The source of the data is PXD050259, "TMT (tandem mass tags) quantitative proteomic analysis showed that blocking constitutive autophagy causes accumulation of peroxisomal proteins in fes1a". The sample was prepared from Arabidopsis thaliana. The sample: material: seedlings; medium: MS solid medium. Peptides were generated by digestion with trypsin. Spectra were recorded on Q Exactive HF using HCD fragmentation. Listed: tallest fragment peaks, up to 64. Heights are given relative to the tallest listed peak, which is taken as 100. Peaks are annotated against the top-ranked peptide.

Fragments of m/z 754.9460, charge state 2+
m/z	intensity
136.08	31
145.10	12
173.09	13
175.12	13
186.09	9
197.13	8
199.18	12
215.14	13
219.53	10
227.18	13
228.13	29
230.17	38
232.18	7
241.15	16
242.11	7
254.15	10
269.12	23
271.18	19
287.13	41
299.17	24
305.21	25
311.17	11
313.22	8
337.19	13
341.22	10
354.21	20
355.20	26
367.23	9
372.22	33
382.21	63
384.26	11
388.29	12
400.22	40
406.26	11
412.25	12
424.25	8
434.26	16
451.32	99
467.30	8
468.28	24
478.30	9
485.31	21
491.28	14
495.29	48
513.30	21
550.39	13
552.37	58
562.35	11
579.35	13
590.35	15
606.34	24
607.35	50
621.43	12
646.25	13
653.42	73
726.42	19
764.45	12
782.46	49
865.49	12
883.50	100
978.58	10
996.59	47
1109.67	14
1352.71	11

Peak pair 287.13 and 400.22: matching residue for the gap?
The interval measures 113.09 and matches leucine or isoleucine (L/I), residue mass 113.08.

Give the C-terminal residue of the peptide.
K, lysine.

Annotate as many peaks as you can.
ion	m/z
a2	145.10
b2	173.09
int. AGG	186.09
int. LT-H2O	197.13
int. LL-CO	199.18
int. LT	215.14
int. LL	227.18
int. GGL	228.13
b4-H2O	269.12
b4	287.13
int. AGGL	299.17
tag ion	305.21
int. GGLL	341.22
a5	372.22
b5-H2O	382.21
b5	400.22
y1	451.32
a6	485.31
b6-H2O	495.29
b6	513.30
y2	552.37
y3	653.42
y4-H2O	764.45
y4	782.46
y5-H2O	865.49
y5	883.50
y6-H2O	978.58
y6	996.59
y7	1109.67

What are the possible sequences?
{"TAGGLLLTETTK[+304.2071]": "99%"}

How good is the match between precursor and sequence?
Theoretical m/z = 754.9464, thus error = -0.5 ppm.

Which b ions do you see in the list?
b2, b4, b5 and b6.

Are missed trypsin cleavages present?
It has none.